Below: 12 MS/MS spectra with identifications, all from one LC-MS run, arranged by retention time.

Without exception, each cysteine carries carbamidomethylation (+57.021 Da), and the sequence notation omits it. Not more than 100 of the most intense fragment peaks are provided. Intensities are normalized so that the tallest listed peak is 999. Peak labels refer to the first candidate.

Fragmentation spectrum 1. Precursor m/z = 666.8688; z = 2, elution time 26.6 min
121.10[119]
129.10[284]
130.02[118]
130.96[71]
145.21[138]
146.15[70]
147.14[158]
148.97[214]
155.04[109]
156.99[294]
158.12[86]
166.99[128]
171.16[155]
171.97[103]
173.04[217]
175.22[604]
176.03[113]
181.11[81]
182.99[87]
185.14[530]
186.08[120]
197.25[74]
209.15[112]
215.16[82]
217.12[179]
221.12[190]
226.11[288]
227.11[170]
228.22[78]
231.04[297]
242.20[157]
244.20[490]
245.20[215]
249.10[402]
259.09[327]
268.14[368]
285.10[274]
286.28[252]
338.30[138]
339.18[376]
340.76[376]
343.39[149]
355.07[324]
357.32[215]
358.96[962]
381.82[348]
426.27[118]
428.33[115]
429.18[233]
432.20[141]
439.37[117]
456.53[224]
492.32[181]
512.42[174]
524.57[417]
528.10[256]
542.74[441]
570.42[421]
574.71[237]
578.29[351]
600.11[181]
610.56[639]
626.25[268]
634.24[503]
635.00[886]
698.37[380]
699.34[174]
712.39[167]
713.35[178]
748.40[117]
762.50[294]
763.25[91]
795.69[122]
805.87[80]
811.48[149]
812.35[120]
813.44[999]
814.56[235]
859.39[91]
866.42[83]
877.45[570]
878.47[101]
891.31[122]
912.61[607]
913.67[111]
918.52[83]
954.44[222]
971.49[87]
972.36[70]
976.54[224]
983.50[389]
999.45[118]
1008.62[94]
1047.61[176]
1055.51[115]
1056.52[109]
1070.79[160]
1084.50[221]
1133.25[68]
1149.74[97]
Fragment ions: 166.99 -> b2-H2O | 175.22 -> y1 | 185.14 -> b2 | 268.14 -> b3-H2O | 285.10 -> y2-H2O | 339.18 -> b4-H2O | 357.32 -> b4 | 381.82 -> y6²⁺ | 428.33 -> a5 | 524.57 -> y9²⁺ | 610.56 -> y11²⁺ | 634.24 -> y5 | 762.50 -> y6 | 877.45 -> y7 | 878.47 -> y7 isotope | 976.54 -> y8 | 1047.61 -> y9
Hits:
1. LATAVDKAM(+15.99)LQR 99%
Elemental formula: C56H101N17O18S | Calculated monoisotopic mass: 1331.7231 Da | Share of listed intensity explained: 25% | Measured neutral mass: 1331.723 Da

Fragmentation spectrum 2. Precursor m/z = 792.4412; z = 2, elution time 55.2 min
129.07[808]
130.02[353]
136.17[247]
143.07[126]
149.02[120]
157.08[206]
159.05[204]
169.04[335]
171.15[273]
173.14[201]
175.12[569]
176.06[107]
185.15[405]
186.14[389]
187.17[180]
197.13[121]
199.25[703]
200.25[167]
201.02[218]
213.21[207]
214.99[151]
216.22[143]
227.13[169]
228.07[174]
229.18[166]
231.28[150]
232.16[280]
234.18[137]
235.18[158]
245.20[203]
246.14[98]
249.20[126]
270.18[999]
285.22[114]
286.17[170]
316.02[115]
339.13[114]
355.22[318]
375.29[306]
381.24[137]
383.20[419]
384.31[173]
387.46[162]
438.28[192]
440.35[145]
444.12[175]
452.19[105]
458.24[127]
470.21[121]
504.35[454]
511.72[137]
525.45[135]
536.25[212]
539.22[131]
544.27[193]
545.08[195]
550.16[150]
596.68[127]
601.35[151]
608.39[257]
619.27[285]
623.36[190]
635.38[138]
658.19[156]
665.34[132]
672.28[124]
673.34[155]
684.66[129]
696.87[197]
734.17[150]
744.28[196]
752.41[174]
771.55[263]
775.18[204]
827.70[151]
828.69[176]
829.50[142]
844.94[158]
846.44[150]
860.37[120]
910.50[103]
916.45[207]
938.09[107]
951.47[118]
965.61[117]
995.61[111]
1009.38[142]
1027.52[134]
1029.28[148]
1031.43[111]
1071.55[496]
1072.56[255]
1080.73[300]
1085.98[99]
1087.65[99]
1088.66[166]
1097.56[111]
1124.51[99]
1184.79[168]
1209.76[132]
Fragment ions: 129.07 -> a2 | 157.08 -> b2 | 175.12 -> y1 | 270.18 -> b3 | 355.22 -> a4 | 375.29 -> y3 | 383.20 -> b4 | 504.35 -> y4 | 601.35 -> y10²⁺ or y5-H2O | 619.27 -> y5 | 734.17 -> y6 | 965.61 -> b9 | 1080.73 -> b10 | 1088.66 -> y9 | 1209.76 -> b11
Hits:
1. GVILIPTRDDELSR 99%
Elemental formula: C68H118N20O23 | Calculated monoisotopic mass: 1582.8679 Da | Share of listed intensity explained: 26% | Measured neutral mass: 1582.868 Da

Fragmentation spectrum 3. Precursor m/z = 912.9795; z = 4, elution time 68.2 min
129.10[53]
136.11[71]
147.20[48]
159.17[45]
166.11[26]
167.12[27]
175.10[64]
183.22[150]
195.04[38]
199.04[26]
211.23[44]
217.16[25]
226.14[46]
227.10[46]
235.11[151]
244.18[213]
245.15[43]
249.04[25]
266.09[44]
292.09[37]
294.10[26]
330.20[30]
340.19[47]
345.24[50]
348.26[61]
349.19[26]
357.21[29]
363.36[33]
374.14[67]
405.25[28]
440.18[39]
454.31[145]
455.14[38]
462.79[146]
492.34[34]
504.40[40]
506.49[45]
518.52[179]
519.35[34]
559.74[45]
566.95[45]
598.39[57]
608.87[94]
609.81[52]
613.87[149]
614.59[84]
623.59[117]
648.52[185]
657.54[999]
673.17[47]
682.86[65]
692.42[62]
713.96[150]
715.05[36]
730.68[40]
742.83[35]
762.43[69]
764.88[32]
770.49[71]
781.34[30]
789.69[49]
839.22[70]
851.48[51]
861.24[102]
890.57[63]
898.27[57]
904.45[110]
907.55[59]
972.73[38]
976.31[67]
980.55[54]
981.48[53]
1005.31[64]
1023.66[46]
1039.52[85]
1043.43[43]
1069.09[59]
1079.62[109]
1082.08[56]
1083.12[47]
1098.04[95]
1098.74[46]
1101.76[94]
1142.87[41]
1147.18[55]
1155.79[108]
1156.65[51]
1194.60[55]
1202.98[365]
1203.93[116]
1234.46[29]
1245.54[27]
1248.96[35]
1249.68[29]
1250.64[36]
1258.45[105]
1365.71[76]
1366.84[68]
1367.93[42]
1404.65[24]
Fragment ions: 136.11 -> imm. Y | 147.20 -> y1 | 183.22 -> a2 | 211.23 -> b2 | 244.18 -> y2 | 330.20 -> b3-H2O | 348.26 -> b3 | 357.21 -> y3 | 405.25 -> b4 | 454.31 -> y4 | 455.14 -> y4 isotope | 608.87 -> b17³⁺ | 623.59 -> b11²⁺ | 904.45 -> y17-H2O²⁺ or b17-NH3²⁺ | 980.55 -> b9 | 1069.09 -> y20²⁺ | 1098.04 -> y21²⁺ | 1155.79 -> y11 | 1156.65 -> y11 isotope | 1202.98 -> y23²⁺ | 1245.54 -> b11 | 1365.71 -> y13 | 1366.84 -> y13 isotope
Hits:
1. LPHGAYVELHQPLGPVDEHGHPIPLEYAGAPLPK 90%
Elemental formula: C170H254N44O46 | Calculated monoisotopic mass: 3647.8889 Da | Share of listed intensity explained: 28% | Measured neutral mass: 3647.889 Da

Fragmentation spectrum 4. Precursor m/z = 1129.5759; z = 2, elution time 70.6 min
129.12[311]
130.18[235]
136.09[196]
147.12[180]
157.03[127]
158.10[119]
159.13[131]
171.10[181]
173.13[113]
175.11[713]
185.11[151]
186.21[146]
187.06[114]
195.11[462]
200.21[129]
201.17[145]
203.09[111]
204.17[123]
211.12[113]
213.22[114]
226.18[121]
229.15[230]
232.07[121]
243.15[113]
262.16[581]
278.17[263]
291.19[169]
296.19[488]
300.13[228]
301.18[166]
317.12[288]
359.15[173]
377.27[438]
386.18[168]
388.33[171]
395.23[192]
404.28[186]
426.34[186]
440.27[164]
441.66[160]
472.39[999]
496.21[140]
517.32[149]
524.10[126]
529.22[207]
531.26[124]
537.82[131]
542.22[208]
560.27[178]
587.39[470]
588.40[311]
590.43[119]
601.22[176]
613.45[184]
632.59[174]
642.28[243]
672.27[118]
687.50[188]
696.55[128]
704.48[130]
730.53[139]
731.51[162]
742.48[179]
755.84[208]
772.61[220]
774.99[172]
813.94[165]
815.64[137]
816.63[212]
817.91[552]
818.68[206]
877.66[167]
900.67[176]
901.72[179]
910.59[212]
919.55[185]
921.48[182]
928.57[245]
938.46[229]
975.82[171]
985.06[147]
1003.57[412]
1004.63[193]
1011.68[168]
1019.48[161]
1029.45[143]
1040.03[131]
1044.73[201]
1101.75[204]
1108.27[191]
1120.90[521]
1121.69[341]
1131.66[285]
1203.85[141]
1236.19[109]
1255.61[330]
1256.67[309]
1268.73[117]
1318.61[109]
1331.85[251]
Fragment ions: 175.11 -> y1 or a2 | 185.11 -> b2-H2O | 203.09 -> b2 | 229.15 -> y2-NH3 | 300.13 -> b3-NH3 | 317.12 -> b3 | 359.15 -> y3 | 472.39 -> y4 | 587.39 -> y5 | 1003.57 -> y9 | 1004.63 -> y9 isotope | 1120.90 -> p-H2O²⁺ | 1255.61 -> b12 | 1256.67 -> b12 isotope | 1318.61 -> y12
Hits:
1. MANVSLRPAAEDLSTDDLIAR 98%
Elemental formula: C94H160N28O34S | Calculated monoisotopic mass: 2257.1372 Da | Share of listed intensity explained: 24% | Measured neutral mass: 2257.137 Da

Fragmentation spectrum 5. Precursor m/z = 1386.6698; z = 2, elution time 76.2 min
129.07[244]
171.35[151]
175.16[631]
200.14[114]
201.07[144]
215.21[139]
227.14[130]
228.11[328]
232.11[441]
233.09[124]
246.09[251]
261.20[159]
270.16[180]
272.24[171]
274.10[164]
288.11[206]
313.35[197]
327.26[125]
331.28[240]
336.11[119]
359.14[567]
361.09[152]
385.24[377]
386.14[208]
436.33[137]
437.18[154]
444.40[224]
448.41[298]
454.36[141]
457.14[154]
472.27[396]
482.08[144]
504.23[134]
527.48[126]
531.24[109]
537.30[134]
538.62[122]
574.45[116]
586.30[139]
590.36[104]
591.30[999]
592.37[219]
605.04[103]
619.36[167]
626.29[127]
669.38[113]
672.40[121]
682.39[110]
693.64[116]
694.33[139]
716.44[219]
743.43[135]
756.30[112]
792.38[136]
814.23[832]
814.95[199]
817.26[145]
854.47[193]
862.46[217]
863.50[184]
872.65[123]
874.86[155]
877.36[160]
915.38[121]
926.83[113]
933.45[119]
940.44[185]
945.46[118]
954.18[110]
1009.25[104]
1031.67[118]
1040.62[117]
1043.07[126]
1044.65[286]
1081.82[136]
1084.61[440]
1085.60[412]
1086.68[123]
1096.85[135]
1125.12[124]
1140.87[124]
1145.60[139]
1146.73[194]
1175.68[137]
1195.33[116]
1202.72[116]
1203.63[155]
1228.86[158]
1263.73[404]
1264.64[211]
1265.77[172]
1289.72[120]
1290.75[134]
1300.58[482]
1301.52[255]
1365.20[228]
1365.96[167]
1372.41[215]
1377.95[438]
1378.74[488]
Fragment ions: 175.16 -> y1 | 232.11 -> y2 | 270.16 -> b2 | 361.09 -> y3 | 385.24 -> b3 | 472.27 -> y4-H2O | 591.30 -> y5 | 592.37 -> y5 isotope | 743.43 -> a6 | 854.47 -> b7-H2O | 872.65 -> b7 | 1044.65 -> y10 | 1084.61 -> b9 | 1145.60 -> y11 | 1300.58 -> b11 | 1301.52 -> b11 isotope | 1377.95 -> p-H2O²⁺
Hits:
1. LRDLSWTPDTDVEVTPVAADTEEGR 90%
Elemental formula: C118H186N32O45 | Calculated monoisotopic mass: 2771.3250 Da | Share of listed intensity explained: 29% | Measured neutral mass: 2771.325 Da

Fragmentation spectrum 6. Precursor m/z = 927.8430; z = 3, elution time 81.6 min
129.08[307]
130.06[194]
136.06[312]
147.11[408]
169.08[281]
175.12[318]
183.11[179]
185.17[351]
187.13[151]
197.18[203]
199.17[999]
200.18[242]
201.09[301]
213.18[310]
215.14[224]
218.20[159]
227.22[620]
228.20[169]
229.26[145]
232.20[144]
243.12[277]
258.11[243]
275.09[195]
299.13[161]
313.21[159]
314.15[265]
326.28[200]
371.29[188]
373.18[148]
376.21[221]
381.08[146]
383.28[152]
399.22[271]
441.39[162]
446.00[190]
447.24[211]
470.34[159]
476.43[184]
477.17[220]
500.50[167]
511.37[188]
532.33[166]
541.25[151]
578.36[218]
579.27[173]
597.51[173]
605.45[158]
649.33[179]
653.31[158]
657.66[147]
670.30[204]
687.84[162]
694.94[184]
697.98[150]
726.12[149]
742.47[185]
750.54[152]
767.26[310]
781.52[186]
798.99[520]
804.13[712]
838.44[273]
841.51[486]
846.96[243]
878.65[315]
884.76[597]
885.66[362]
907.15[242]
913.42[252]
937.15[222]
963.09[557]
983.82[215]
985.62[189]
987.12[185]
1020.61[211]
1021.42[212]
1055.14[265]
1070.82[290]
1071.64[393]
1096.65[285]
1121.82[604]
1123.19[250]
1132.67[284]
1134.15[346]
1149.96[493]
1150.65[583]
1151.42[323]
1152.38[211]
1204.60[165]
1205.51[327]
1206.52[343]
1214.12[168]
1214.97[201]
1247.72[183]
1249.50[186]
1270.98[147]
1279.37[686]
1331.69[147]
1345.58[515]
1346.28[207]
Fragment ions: 129.08 -> y1-H2O | 147.11 -> y1 | 199.17 -> a2 | 218.20 -> y2 | 227.22 -> b2 | 258.11 -> y3-NH3 | 275.09 -> y3 | 376.21 -> y4 | 477.17 -> y5 | 541.25 -> b5 | 578.36 -> y6 | 838.44 -> y8 | 884.76 -> y16²⁺ | 1070.82 -> y20²⁺ | 1149.96 -> y22²⁺ | 1214.12 -> y23²⁺
Hits:
1. ILEQGTTDGVHVLDRPIVLFTTTGAK 99%
Elemental formula: C124H205N33O39 | Calculated monoisotopic mass: 2780.5072 Da | Share of listed intensity explained: 21% | Measured neutral mass: 2780.507 Da

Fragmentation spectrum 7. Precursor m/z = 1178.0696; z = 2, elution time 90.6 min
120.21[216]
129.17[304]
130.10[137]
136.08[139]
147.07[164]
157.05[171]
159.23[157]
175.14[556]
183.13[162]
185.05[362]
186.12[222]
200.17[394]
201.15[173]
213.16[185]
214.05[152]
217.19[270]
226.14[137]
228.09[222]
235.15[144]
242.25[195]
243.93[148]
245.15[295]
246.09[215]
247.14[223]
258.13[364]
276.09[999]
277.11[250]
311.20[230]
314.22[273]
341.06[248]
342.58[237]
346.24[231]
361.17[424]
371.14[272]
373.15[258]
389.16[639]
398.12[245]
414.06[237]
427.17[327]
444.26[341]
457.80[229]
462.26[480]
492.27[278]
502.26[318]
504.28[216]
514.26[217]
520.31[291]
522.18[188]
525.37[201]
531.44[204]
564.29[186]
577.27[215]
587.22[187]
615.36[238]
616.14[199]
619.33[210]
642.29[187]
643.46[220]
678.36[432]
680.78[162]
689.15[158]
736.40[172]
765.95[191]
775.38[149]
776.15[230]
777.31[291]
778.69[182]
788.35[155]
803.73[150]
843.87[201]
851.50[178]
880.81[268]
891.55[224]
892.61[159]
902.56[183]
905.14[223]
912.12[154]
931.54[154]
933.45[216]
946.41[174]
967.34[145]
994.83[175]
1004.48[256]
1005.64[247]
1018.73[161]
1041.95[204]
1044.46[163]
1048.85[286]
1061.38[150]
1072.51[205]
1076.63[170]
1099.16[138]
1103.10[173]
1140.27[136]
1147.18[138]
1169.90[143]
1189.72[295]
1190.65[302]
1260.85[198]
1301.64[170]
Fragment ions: 136.08 -> imm. Y | 175.14 -> y1 | 245.15 -> y2-NH3 | 258.13 -> b3-H2O | 276.09 -> b3 | 361.17 -> y3 | 371.14 -> b4-H2O | 389.16 -> b4 | 444.26 -> y4-H2O | 462.26 -> y4 | 492.27 -> a5 | 502.26 -> b5-H2O | 520.31 -> b5 | 577.27 -> y5 | 619.33 -> b6 | 678.36 -> y6 | 777.31 -> y7 | 891.55 -> y8 | 892.61 -> y8 isotope | 1004.48 -> y9 | 1189.72 -> y11
Hits:
1. SGMIMVDPTYAGQLNVTDTVSR 99%
Elemental formula: C99H163N27O35S2 | Calculated monoisotopic mass: 2354.1246 Da | Share of listed intensity explained: 32% | Measured neutral mass: 2354.125 Da

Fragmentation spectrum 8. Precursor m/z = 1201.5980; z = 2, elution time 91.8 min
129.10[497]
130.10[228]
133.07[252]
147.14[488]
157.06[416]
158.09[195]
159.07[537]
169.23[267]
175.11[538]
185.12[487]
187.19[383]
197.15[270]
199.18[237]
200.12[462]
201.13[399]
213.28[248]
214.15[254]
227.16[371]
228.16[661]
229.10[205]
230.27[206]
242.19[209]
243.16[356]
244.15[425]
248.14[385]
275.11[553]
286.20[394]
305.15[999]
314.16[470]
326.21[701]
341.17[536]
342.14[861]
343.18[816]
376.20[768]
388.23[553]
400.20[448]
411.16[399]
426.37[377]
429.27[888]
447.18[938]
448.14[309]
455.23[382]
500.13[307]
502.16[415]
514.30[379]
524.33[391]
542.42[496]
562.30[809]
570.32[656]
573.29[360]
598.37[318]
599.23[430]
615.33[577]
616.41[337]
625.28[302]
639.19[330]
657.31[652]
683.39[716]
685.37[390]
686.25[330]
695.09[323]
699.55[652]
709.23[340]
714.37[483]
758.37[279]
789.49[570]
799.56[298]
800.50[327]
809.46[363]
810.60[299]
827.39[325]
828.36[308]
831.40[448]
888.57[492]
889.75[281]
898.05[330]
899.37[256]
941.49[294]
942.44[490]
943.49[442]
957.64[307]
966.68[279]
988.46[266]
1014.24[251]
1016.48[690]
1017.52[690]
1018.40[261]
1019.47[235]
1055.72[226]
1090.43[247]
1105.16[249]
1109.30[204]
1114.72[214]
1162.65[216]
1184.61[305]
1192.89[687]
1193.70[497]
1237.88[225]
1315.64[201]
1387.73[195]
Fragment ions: 129.10 -> y1-H2O | 147.14 -> y1 | 248.14 -> y2 | 305.15 -> y3 | 326.21 -> b2-NH3 | 376.20 -> y4 | 447.18 -> y5 | 448.14 -> y5 isotope | 562.30 -> y6 | 683.39 -> b5 | 789.49 -> y8 | 888.57 -> y9 | 889.75 -> y9 isotope | 988.46 -> a7 | 1014.24 -> b17²⁺ | 1016.48 -> b7 | 1192.89 -> p-H2O²⁺
Hits:
1. WRPQDFWPSNTVVNIDAAGTK 99%
Elemental formula: C109H160N30O32 | Calculated monoisotopic mass: 2401.1815 Da | Share of listed intensity explained: 24% | Measured neutral mass: 2401.181 Da

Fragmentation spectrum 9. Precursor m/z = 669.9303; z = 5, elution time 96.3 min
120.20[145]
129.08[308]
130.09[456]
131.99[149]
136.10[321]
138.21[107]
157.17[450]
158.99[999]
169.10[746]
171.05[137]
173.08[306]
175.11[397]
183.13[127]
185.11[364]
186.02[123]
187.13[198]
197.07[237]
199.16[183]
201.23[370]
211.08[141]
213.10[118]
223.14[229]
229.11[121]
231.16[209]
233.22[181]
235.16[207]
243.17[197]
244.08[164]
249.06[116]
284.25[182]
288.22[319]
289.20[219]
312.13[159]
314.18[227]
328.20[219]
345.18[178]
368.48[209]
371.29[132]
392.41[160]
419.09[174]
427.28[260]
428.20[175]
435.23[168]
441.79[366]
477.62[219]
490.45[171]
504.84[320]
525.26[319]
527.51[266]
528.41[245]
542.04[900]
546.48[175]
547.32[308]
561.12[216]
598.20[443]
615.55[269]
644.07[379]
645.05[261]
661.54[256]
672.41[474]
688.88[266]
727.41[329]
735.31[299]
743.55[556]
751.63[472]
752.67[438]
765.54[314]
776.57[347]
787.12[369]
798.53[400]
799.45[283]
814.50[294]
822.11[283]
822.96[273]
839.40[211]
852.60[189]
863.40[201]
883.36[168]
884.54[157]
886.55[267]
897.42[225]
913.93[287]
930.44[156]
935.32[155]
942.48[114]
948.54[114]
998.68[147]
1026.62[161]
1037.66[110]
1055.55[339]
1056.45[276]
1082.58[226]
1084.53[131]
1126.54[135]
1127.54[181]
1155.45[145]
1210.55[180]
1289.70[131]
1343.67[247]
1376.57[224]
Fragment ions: 120.20 -> imm. F | 136.10 -> imm. Y | 157.17 -> y1-H2O | 158.99 -> imm. W | 175.11 -> y1 | 231.16 -> y4²⁺ | 368.48 -> b7²⁺ | 441.79 -> b8²⁺ | 525.26 -> y15³⁺ | 542.04 -> b10²⁺ | 598.20 -> y5 | 615.55 -> b11²⁺ | 644.07 -> b12²⁺ | 672.41 -> b13²⁺ | 688.88 -> y13²⁺ | 727.41 -> y6 | 735.31 -> b7 | 765.54 -> b14²⁺ | 787.12 -> y15²⁺ | 798.53 -> y7 or y22³⁺ | 822.11 -> b15²⁺ or y23³⁺ | 852.60 -> y16²⁺ | 897.42 -> y8 | 1055.55 -> y10 | 1056.45 -> y10 isotope | 1082.58 -> b10 | 1126.54 -> y11 | 1289.70 -> y12 | 1343.67 -> b13 | 1376.57 -> y13
Hits:
1. HRELGAAFAEFGGWLMPVSYAGTVAEHNATR 99%
Elemental formula: C150H221N43O43S | Calculated monoisotopic mass: 3344.6149 Da | Share of listed intensity explained: 39% | Measured neutral mass: 3344.615 Da

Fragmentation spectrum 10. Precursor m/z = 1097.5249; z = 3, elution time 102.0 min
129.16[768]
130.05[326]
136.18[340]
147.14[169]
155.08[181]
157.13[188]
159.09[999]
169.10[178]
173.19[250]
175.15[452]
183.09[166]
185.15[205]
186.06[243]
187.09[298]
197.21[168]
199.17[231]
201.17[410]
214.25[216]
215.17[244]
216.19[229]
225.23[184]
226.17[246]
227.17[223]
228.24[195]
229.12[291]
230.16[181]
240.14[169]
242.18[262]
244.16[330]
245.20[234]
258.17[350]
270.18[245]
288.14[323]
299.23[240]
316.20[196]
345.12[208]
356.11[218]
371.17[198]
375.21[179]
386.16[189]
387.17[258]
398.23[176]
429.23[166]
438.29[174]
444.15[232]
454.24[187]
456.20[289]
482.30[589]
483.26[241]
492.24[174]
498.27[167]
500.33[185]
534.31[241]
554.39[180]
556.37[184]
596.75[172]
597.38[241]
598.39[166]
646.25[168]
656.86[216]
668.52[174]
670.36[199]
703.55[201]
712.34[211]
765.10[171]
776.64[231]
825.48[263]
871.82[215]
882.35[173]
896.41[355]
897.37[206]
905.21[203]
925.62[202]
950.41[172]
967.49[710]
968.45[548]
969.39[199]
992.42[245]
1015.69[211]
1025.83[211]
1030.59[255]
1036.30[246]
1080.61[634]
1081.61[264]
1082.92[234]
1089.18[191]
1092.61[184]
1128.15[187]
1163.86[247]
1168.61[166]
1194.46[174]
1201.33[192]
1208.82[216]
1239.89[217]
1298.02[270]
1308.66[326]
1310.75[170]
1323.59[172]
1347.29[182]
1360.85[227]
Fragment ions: 136.18 -> imm. Y | 157.13 -> y1-H2O | 159.09 -> imm. W | 169.10 -> b2-H2O | 175.15 -> y1 | 187.09 -> b2 | 215.17 -> y2-NH3 | 270.18 -> b3-H2O | 288.14 -> b3 | 456.20 -> b4-H2O | 482.30 -> y4 | 483.26 -> y4 isotope | 597.38 -> y5 or b10²⁺ | 703.55 -> b12²⁺ | 712.34 -> y6 | 825.48 -> y7 | 896.41 -> y8 | 897.37 -> y8 isotope | 950.41 -> y9-NH3 | 967.49 -> y9 | 968.45 -> y9 isotope | 1080.61 -> y10 | 1081.61 -> y10 isotope | 1308.66 -> b11 | 1323.59 -> y12
Hits:
1. DATWVSDYRVDPFSVSAADKIAALDDYSGR 99%
Elemental formula: C145H216N38O50 | Calculated monoisotopic mass: 3289.5528 Da | Share of listed intensity explained: 34% | Measured neutral mass: 3289.553 Da

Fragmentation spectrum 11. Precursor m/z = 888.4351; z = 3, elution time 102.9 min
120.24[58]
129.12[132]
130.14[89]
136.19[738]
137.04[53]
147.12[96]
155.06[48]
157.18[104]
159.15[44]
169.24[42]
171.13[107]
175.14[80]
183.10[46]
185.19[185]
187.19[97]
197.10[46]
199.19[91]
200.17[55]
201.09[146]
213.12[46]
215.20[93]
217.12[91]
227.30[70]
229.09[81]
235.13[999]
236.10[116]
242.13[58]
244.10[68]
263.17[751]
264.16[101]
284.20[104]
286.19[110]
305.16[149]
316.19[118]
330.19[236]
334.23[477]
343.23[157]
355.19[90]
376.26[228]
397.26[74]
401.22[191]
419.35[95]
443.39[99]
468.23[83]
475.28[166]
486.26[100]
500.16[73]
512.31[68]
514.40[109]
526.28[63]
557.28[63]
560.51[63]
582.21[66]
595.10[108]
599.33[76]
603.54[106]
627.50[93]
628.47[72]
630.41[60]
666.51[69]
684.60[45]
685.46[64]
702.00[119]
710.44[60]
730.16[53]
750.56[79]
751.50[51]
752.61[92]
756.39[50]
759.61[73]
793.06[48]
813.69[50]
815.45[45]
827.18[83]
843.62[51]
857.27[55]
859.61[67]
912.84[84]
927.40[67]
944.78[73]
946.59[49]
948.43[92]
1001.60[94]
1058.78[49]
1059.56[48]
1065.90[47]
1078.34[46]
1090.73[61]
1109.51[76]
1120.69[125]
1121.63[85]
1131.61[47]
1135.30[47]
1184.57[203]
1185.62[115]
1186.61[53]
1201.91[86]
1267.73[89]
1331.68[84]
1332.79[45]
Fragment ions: 120.24 -> imm. F | 129.12 -> y1-H2O | 136.19 -> imm. Y | 147.12 -> y1 | 235.13 -> a2 | 263.17 -> b2 | 305.16 -> y3 | 316.19 -> b3-H2O | 334.23 -> b3 | 376.26 -> y4 | 475.28 -> y5 | 603.54 -> y6 | 666.51 -> y12²⁺ | 702.00 -> y13²⁺ | 859.61 -> y16²⁺ | 946.59 -> b9 | 948.43 -> b18-H2O²⁺ | 1184.57 -> y11 | 1185.62 -> y11 isotope | 1331.68 -> y12
Hits:
1. YVALTDILGAEDAFGDM(+15.99)DFKVAGTK 99%
Elemental formula: C119H183N27O40S | Calculated monoisotopic mass: 2662.2836 Da | Share of listed intensity explained: 43% | Measured neutral mass: 2662.283 Da

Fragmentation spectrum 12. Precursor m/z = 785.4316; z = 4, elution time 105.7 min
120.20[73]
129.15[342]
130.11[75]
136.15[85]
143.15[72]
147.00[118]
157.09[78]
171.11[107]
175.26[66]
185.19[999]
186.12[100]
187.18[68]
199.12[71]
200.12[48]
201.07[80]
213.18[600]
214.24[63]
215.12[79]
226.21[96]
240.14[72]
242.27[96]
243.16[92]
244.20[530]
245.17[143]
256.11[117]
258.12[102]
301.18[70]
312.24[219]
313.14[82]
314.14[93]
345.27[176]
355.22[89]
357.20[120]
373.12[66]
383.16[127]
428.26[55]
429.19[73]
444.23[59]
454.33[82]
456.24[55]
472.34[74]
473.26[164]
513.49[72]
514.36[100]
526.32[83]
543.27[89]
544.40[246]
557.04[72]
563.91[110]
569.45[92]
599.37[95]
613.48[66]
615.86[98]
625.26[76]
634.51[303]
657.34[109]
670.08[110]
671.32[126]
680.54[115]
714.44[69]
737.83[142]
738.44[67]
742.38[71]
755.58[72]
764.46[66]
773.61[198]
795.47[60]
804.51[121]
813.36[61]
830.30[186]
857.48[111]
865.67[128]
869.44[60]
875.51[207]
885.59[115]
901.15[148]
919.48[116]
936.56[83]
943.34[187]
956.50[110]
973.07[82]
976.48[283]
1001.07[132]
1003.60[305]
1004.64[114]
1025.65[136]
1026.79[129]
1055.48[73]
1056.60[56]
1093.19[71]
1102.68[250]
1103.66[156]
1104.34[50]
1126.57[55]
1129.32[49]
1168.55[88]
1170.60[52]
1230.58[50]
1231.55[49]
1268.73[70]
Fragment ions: 120.20 -> imm. F | 129.15 -> y1-H2O | 147.00 -> y1 | 185.19 -> a2 | 213.18 -> b2 | 226.21 -> y2-H2O | 244.20 -> y2 | 312.24 -> b3 | 345.27 -> y3 | 383.16 -> b4 | 454.33 -> b5 | 456.24 -> y5-NH3 | 473.26 -> y5 | 513.49 -> b11²⁺ | 526.32 -> y6-H2O | 544.40 -> y6 | 569.45 -> b6 | 615.86 -> y12²⁺ | 634.51 -> b13²⁺ | 657.34 -> y7 | 670.08 -> b14²⁺ | 680.54 -> y13²⁺ | 804.51 -> y8 | 830.30 -> y16²⁺ | 857.48 -> y9-H2O or y26³⁺ | 865.67 -> y17²⁺ | 875.51 -> y9 | 901.15 -> y18²⁺ | 936.56 -> y19²⁺ or b10-H2O | 976.48 -> y30³⁺ | 1001.07 -> y20²⁺ | 1003.60 -> y10 | 1004.64 -> y10 isotope | 1025.65 -> b11 | 1093.19 -> y22²⁺ | 1102.68 -> y11 | 1103.66 -> y11 isotope
Hits:
1. IVVAADADKAALEAAALADEKVQAFLAGATPK 99%
Elemental formula: C140H232N36O45 | Calculated monoisotopic mass: 3137.6972 Da | Share of listed intensity explained: 58% | Measured neutral mass: 3137.697 Da

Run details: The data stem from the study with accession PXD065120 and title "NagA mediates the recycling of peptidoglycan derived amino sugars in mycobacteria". Taxon: Mycolicibacterium smegmatis. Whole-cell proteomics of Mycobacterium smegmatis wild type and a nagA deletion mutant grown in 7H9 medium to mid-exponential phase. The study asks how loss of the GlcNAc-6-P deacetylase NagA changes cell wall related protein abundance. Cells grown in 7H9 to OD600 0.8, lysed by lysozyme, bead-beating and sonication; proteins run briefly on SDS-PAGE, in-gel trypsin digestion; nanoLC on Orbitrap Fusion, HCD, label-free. Sample conditions: material: whole cells; medium: Middlebrook 7H9; time: mid-exponential phase (OD600 0.8); genotype: wild type. The digest was prepared with trypsin. Instrument | Orbitrap Fusion. MS2 resolution: low (0.5 m/z tolerance).